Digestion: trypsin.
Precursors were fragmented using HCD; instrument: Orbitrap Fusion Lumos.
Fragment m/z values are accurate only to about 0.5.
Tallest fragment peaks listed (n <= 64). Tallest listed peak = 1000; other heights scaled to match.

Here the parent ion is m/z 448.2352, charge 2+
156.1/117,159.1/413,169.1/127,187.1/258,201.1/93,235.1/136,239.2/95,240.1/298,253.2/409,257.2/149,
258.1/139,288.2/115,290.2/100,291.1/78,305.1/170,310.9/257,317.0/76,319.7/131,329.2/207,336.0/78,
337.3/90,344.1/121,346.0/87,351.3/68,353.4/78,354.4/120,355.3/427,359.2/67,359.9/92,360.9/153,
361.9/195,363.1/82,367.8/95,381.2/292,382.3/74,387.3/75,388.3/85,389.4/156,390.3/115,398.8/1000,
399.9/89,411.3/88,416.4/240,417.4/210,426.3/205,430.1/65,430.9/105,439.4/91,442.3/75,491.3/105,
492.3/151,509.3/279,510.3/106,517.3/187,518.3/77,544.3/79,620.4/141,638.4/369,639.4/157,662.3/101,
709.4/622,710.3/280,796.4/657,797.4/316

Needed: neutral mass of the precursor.
Multiplying (m/z − 1.00728) by 2 gives a neutral mass of 894.456 Da.

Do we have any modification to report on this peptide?
Negative.

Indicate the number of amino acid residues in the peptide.
Its length is 8 residues.

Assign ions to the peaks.
156.1 = y(1), 253.2 = y(2), 381.2 = y(3), 509.3 = y(4), 638.4 = y(5), 319.7 = y(5)(2+), 709.4 = y(6), 355.3 = y(6)(2+), 796.4 = y(7), 398.8 = y(7)(2+), 187.1 = b(2), 387.3 = b(4), 492.3 = y(4)-17, 620.4 = y(5)-18, 169.1 = b(2)-18, 240.1 = b(3)-18, 159.1 = a(2), 359.2 = a(4), 439.4 = precursor-18(2+), 382.3 = y(3) iso1, 510.3 = y(4) iso1, 639.4 = y(5) iso1, 710.3 = y(6) iso1, 797.4 = y(7) iso1

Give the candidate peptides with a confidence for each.
VSAEQKPH - 99%

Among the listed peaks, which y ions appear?
y1, y2, y3, y4, y5, y6 and y7.

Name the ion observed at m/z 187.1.
The identity of the m/z 187.1 peak is b(2): the first 2 residues (VS), charge 1+.